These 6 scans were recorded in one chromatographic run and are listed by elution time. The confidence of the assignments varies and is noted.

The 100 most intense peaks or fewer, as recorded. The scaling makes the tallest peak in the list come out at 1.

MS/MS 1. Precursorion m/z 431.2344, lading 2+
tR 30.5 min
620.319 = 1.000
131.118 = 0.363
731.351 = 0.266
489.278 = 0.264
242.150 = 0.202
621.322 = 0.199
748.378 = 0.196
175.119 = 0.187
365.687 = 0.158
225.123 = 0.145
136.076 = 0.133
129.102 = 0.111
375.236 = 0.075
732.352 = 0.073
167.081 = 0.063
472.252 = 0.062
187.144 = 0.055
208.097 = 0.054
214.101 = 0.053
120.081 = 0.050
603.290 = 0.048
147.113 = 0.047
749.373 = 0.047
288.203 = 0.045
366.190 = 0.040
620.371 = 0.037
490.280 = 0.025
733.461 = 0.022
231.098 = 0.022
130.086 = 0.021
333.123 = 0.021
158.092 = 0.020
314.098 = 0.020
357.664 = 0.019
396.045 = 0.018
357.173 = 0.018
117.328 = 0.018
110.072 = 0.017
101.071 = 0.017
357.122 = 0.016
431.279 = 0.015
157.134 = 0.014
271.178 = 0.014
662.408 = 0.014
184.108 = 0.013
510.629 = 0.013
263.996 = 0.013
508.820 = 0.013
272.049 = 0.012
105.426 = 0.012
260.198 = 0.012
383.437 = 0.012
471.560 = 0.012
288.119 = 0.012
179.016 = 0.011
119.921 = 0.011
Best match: LQMNSLR (prob. 99%)
Error: +0.5 ppm | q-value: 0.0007 | Order not shown by the fragments: none
Peak assignments:
101.071  imm(Q)
158.092  y1-NH3+
175.119  y1+
225.123  b2-NH3+
242.150  b2+
271.178  y2-NH3+
288.203  y2+
333.123  internal-MNS
365.687  y6-H2O++
366.190  y6-H2O++ M+1
375.236  y3+
472.252  y4-NH3+
489.278  y4+
490.280  y4+ M+1
603.290  y5-NH3+
620.319  y5+
621.322  y5+ M+1
731.351  y6-NH3+
732.352  y6-NH3+ M+1
748.378  y6+

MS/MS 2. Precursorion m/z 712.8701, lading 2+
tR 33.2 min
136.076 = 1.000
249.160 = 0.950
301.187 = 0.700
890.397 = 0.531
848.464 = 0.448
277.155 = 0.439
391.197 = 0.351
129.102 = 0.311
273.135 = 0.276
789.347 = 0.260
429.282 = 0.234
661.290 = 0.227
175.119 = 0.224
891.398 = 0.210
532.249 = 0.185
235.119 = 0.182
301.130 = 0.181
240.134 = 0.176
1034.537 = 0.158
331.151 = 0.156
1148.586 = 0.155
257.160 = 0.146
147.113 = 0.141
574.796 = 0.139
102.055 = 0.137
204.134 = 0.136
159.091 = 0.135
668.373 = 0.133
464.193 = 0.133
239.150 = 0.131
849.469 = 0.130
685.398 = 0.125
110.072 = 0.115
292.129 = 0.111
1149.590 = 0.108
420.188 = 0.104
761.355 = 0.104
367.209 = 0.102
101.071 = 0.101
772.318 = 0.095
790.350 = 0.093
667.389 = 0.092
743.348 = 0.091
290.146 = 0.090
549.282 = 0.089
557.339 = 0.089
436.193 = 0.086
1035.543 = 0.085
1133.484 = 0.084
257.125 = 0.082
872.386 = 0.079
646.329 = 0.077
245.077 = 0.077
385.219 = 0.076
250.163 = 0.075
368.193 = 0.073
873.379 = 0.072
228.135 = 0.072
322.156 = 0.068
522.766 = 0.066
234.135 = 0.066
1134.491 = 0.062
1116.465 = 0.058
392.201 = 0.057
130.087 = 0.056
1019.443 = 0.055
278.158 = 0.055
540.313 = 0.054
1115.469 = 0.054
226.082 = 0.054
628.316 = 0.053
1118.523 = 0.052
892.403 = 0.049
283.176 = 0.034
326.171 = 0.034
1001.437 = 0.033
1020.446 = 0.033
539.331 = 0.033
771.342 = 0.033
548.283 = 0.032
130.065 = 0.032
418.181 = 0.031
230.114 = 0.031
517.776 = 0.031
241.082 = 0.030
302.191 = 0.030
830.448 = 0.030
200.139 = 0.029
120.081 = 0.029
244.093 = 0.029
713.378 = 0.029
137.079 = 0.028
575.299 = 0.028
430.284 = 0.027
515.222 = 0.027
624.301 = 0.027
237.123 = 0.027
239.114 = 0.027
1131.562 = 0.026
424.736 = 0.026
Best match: YLNWYQQKPGK (prob. 99%)
Error: +0.6 ppm | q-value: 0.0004 | Order not shown by the fragments: Y1-L2
Peak assignments:
101.071  imm(Q)
129.102  y1-H2O+
130.087  y1-NH3+
136.076  imm(Y)
137.079  imm(Y) M+1
147.113  y1+
159.091  imm(W)
200.139  internal-LN-CO
204.134  y2+
228.135  internal-LN
249.160  a2+
250.163  a2+ M+1
257.125  internal-QQ
257.160  internal-QK
273.135  internal-NW-CO
277.155  b2+
278.158  b2+ M+1
283.176  y3-H2O+
292.129  internal-YQ
301.130  internal-NW
301.187  y3+
302.191  y3+ M+1
385.219  internal-QQK
391.197  b3+
392.201  b3+ M+1
420.188  internal-YQQ
424.736  y7++
429.282  y4+
430.284  y4+ M+1
464.193  internal-NWY
517.776  y8++
540.313  y5-NH3+
548.283  internal-YQQK
557.339  y5+
574.796  y9++
575.299  y9++ M+1
668.373  y6-NH3+
685.398  y6+
848.464  y7+
849.469  y7+ M+1
1034.537  y8+
1035.543  y8+ M+1
1131.562  y9-NH3+
1148.586  y9+
1149.590  y9+ M+1

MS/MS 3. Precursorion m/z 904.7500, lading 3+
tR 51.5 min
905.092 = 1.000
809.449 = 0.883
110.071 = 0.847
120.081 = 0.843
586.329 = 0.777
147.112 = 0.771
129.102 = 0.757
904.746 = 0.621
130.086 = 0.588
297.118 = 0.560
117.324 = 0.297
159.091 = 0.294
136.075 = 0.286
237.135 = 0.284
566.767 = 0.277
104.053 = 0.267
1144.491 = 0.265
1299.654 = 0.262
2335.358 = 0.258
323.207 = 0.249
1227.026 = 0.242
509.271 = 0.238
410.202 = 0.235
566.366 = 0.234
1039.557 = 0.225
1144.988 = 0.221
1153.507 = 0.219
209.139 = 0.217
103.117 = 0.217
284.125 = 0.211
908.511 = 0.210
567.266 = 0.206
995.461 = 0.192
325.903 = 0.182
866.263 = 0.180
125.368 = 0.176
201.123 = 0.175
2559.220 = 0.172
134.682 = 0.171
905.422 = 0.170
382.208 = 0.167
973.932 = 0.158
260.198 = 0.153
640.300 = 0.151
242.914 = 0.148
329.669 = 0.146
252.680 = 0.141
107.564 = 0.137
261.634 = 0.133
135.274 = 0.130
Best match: LVRPEVDVMC[+119.0041]TAFHDNEETFLK (prob. 40%) or none of these (prob. 60%)
Peak assignments:
104.053  imm(M)
110.071  imm(H)
120.081  imm(F)
129.102  y1-H2O+
130.086  y1-NH3+
147.112  y1+
260.198  y2+
566.767  y9++
567.266  y9++ M+1
640.300  y10++
809.449  b7+
904.746  p+++
908.511  b8+
973.932  b16++
995.461  y8+
1039.557  b9+
1144.491  b19-H2O++
1144.988  b19-H2O++ M+1
1153.507  b19++
1227.026  b20++

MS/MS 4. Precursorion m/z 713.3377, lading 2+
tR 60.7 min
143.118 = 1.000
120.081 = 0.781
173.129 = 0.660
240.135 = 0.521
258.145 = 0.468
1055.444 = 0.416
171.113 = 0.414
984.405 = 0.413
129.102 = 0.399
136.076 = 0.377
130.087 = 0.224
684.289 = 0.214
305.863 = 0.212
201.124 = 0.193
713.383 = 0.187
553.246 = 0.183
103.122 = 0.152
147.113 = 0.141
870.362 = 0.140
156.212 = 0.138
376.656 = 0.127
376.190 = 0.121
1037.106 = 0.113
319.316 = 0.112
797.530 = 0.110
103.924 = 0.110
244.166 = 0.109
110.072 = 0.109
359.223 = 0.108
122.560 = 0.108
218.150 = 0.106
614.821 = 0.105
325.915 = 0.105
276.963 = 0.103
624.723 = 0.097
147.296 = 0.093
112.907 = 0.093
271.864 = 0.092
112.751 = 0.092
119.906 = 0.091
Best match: GISLANWMC[+119.0041]LAK (prob. 40%) or none of these (prob. 60%)
Peak assignments:
129.102  y1-H2O+
130.087  y1-NH3+
143.118  a2+
147.113  y1+
171.113  b2+
201.124  y2-NH3+
218.150  y2+
240.135  b3-H2O+
258.145  b3+
553.246  y4+
684.289  y5+
870.362  y6+
984.405  y7+
1055.444  y8+

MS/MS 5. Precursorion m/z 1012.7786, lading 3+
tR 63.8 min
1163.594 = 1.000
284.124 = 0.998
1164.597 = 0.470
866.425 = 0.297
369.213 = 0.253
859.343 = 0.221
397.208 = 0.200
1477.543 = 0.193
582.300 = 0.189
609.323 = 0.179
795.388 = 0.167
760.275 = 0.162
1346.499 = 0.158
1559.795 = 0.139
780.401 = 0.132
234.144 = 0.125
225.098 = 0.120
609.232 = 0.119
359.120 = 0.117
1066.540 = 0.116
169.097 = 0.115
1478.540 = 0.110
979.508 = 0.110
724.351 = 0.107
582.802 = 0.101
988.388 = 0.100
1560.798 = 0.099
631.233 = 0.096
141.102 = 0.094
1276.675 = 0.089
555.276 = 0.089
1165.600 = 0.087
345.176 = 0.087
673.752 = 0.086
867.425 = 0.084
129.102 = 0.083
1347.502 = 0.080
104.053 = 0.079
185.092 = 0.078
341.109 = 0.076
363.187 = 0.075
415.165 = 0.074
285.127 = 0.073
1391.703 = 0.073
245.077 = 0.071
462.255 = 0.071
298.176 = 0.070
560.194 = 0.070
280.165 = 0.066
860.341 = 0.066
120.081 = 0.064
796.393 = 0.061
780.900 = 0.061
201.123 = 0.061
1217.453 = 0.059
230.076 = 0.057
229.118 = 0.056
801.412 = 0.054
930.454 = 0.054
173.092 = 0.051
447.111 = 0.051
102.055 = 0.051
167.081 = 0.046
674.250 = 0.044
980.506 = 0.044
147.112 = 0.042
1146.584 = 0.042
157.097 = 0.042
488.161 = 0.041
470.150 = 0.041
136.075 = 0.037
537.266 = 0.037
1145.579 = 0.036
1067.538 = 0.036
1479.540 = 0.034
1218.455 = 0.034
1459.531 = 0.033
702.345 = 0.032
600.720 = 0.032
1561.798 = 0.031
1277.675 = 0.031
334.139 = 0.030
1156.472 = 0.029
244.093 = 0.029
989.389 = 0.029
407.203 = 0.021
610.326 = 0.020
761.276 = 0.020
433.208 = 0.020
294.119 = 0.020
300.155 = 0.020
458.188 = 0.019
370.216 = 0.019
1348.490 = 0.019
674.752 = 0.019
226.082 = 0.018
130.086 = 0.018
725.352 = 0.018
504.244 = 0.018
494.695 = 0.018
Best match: SHC[+119.0041]IAEVENDEMPADLPSLAADFVESK (prob. 40%) or none of these (prob. 60%)
Peak assignments:
102.055  imm(E)
104.053  imm(M)
120.081  imm(F)
129.102  y1-H2O+
130.086  y1-NH3+
141.102  internal-PA-CO
147.112  y1+
157.097  internal-PS-CO
167.081  internal-PS-H2O
169.097  internal-PA
173.092  y3-H2O++
185.092  internal-PS
201.123  internal-SL
225.098  b2+
226.082  internal-EN-H2O
229.118  internal-EV
230.076  internal-ND
234.144  y2+
244.093  internal-EN
245.077  internal-DE
280.165  internal-LPS-H2O
284.124  internal-PAD
285.127  internal-PAD M+1
298.176  internal-LPS
300.155  internal-AEV
334.139  internal-ADF
341.109  internal-END-H2O
345.176  y3-H2O+
359.120  internal-END
363.187  y3+
369.213  internal-PSLA
370.216  internal-PSLA M+1
397.208  internal-PADL
415.165  internal-MPAD
433.208  internal-ADFV
447.111  b3+
458.188  internal-VEND
462.255  y4+
488.161  internal-ENDE
494.695  b8++
555.276  internal-PSLAAD
560.194  b4+
582.300  y11++
582.802  y11++ M+1
600.720  b10-NH3++
609.232  b10++
609.323  y5+
610.326  y5+ M+1
631.233  b5+
673.752  b11++
674.250  b11++ M+1
674.752  b11++ M+2
724.351  y6+
725.352  y6+ M+1
760.275  b6+
761.276  b6+ M+1
780.401  y15++
780.900  y15++ M+1
795.388  y7+
796.393  y7+ M+1
859.343  b7+
860.341  b7+ M+1
866.425  y8+
867.425  y8+ M+1
979.508  y9+
980.506  y9+ M+1
988.388  b8+
989.389  b8+ M+1
1066.540  y10+
1067.538  y10+ M+1
1145.579  y11-H2O+
1146.584  y11-H2O+ M+1
1163.594  y11+
1164.597  y11+ M+1
1165.600  y11+ M+2
1217.453  b10+
1218.455  b10+ M+1
1276.675  y12+
1277.675  y12+ M+1
1346.499  b11+
1347.502  b11+ M+1
1391.703  y13+
1459.531  b12-H2O+
1477.543  b12+
1478.540  b12+ M+1
1479.540  b12+ M+2
1559.795  y15+
1560.798  y15+ M+1
1561.798  y15+ M+2

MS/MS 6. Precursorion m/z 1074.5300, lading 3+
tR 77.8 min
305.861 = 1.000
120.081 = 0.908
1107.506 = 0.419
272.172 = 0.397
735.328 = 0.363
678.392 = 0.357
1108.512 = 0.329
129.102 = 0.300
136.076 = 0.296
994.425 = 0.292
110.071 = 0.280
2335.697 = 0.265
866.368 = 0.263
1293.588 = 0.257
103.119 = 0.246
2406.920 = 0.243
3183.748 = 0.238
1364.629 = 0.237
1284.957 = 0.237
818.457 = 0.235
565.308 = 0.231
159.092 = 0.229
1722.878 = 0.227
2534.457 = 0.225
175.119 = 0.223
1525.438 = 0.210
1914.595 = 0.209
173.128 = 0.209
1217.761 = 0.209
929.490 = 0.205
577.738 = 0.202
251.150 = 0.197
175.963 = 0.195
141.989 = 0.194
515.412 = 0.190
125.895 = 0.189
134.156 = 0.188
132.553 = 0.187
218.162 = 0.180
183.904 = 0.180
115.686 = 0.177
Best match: LHNSLIASILDPYSNAFAWLQMETSNER via the M+1 peak (prob. 75%) or LHNSLIASILDPYSN(+0.98)AFAWLQMETSNER (prob. 15%)
Protein's organism: Homo sapiens
Peak assignments (best match):
110.071  imm(H)
120.081  imm(F)
136.076  imm(Y)
159.092  imm(W)
175.119  y1+
251.150  b2+
565.308  b5+
678.392  b6+
735.328  y6+
818.457  b8-H2O+
866.368  y7+
994.425  y8+
1107.506  y9+
1108.512  y9+ M+1
1293.588  y10+
1364.629  y11+

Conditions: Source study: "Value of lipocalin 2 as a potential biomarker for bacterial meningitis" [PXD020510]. The sample is from Homo sapiens. Sample conditions: material: cerebrospinal fluid. The digest was prepared with trypsin. Spectrometer: Q Exactive HF.